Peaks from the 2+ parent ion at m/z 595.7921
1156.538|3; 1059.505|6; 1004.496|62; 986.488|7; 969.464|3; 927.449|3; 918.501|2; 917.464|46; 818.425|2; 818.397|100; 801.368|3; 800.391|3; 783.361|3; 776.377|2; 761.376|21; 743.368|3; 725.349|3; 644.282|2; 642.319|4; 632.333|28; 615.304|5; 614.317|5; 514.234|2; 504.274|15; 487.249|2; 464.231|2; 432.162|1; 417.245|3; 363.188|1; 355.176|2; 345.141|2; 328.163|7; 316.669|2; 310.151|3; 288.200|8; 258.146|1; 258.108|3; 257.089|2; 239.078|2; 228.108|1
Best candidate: WSVGEQSELR (almost certain, 99%)
Modified residues: none; Calculated monoisotopic mass: 1189.5728 Da; Mass error: -2.6 ppm; Backbone bonds with an ion: 8 of 9; Observed mass: 1189.570 Da; Order not fixed by the main ion series: L9-R10
Peak identities:
1156.538|3 <none>; 1059.505|6 <none>; 1004.496|62 <y9+>; 986.488|7 <y9-H2O+>; 969.464|3 <none>; 927.449|3 <none>; 918.501|2 <none>; 917.464|46 <y8+>; 818.425|2 <none>; 818.397|100 <y7+>; 801.368|3 <y7-NH3+>; 800.391|3 <y7-H2O+>; 783.361|3 <none>; 776.377|2 <none>; 761.376|21 <y6+>; 743.368|3 <y6-H2O+>; 725.349|3 <none>; 644.282|2 <none>; 642.319|4 <none>; 632.333|28 <y5+>; 615.304|5 <y5-NH3+>; 614.317|5 <y5-H2O+>; 514.234|2 <none>; 504.274|15 <y4+>; 487.249|2 <y4-NH3+>; 464.231|2 <none>; 432.162|1 <none>; 417.245|3 <y3+>; 363.188|1 <none>; 355.176|2 <b3-H2O+>; 345.141|2 <internal EQS>; 328.163|7 <none>; 316.669|2 <y5++>; 310.151|3 <none>; 288.200|8 <y2+>; 258.146|1 <none>; 258.108|3 <internal EQ>; 257.089|2 <none>; 239.078|2 <none>; 228.108|1 <none>

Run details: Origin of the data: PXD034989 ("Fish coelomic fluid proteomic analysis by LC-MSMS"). Peptides were generated by digestion with trypsin. Measured on timsTOF Pro.